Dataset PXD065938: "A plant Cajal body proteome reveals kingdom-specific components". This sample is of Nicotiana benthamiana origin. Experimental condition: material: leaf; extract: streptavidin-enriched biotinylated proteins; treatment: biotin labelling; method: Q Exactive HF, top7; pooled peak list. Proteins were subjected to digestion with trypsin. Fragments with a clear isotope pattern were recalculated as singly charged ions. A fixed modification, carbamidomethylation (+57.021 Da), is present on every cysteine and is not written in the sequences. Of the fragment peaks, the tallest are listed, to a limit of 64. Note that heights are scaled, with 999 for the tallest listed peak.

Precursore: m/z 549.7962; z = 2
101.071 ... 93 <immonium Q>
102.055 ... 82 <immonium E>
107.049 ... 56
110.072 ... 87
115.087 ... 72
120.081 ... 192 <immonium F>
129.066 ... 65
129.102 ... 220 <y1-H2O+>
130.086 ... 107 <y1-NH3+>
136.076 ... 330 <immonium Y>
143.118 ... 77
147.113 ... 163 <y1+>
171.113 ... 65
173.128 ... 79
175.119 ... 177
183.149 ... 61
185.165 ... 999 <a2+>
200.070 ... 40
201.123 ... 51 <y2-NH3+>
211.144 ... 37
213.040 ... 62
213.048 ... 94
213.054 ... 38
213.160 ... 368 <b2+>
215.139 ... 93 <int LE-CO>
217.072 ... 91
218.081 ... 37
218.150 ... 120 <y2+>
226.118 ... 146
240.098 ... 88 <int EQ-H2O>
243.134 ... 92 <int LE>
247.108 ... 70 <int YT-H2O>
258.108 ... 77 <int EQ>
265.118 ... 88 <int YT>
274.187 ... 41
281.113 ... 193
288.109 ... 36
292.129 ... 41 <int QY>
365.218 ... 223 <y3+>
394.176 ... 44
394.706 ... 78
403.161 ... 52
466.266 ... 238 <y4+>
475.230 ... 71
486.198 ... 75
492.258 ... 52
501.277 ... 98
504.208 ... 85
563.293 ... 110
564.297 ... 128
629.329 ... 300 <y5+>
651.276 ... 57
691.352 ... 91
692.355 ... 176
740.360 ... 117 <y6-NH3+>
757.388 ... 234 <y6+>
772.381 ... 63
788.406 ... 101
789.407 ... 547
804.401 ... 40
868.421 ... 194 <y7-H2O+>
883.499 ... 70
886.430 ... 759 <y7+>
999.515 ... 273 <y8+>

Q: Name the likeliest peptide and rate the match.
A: VLEQYTFAK (0.99)

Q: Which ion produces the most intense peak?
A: m/z 185.165 is a2+: the first 2 residues (VL), charge 1+, minus CO.

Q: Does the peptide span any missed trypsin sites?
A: Zero.